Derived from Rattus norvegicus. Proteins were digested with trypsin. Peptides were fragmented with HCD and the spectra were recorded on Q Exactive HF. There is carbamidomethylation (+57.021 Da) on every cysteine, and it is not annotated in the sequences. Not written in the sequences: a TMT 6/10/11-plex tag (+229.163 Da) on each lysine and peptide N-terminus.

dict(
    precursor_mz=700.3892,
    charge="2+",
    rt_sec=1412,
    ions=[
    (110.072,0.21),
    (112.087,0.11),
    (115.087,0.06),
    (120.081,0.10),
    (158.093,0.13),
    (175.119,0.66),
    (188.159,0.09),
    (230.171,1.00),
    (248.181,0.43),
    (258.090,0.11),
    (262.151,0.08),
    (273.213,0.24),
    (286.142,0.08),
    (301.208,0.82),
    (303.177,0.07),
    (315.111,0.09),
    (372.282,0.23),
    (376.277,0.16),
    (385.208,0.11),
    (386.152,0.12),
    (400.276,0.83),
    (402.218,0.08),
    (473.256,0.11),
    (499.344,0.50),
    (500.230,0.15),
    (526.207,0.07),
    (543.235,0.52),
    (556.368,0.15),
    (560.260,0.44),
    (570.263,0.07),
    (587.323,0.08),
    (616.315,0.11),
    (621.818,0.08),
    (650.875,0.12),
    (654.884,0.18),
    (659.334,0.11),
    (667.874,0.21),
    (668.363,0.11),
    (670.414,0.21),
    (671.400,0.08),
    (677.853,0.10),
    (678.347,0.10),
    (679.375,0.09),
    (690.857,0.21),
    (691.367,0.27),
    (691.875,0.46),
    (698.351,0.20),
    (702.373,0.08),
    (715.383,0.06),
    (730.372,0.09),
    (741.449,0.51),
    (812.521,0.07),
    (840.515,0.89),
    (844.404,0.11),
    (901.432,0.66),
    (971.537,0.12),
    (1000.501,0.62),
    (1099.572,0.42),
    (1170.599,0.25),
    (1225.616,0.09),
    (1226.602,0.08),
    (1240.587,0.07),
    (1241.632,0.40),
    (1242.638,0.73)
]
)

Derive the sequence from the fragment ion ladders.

Charge 2+ and m/z 700.3892 put the neutral mass of the precursor at 1398.764 Da.

y fragments, read from the C-terminus, starting with one water and one proton (19.018):
y1 175.119: +156.101 = R
y ion 303.177: +128.058 = a gap that could be Q, or A + G
y ion 560.260: +257.083 = a gap that could be C(+57.02) + P, or E + Q
y ion 659.334: +99.074 = V
y ion 730.372: +71.038 = A
y ion 844.404: +114.032 = N
y ion 901.432: +57.028 = G
y ion 1000.501: +99.069 = V
y ion 1099.572: +99.071 = V
Going from the last y ion to the whole peptide (MH+): 300.20 = A with the terminal +229.16

Series: b; read from: N-terminus; start: a proton (1.007):
b1 301.208: +300.201 = A with the terminal +229.16
b2 400.276: +99.068 = V
b3 499.344: +99.068 = V
b4 556.368: +57.024 = G
b5 670.414: +114.046 = N
b6 741.449: +71.035 = A
b7 840.515: +99.066 = V

Putting the steps together: AVVGNAV[257.083 Da][128.058 Da]R. This is not a full sequence.

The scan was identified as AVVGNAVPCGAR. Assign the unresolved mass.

257.083 = PC(+57.02) (calculated 257.083)
128.058 = GA (calculated 128.059)
The whole peptide comes to 1398.760 Da, against 1398.764 measured.

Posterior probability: 99%
Marked peaks:
112.087 imm R-NH3
158.093 y1-NH3
175.119 y1
230.171 intact tag
258.090 internal-PC
273.213 a1
301.208 b1
303.177 y3
315.111 internal-PCG
372.282 a2
386.152 internal-PCGA
400.276 b2
499.344 b3
543.235 y5-NH3
556.368 b4
560.260 y5
659.334 y6
670.414 b5
691.875 p-NH3^2+
730.372 y7
741.449 b6
812.521 a7
840.515 b7
844.404 y8
901.432 y9
1000.501 y10
1099.572 y11